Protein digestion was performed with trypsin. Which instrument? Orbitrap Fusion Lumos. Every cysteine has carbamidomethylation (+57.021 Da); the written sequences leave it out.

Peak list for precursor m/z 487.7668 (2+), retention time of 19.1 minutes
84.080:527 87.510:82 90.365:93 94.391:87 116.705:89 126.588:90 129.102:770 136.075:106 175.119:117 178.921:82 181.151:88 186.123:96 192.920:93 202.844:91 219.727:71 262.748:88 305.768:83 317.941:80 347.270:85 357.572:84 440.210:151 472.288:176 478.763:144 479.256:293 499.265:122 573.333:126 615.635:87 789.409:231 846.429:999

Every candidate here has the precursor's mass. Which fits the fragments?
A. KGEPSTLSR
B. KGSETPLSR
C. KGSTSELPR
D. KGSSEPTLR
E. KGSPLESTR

B
The b and y ions that match come to 4 for A, 6 for B, 4 for C, 4 for D and 4 for E.

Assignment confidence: 0.99
Peak labels: {"84.080": "Imm-K-NH3", "175.119": "y1", "186.123": "b2", "472.288": "y4", "478.763": "p-H2O²⁺", "479.256": "p-NH3²⁺", "573.333": "y5", "789.409": "y7", "846.429": "y8"}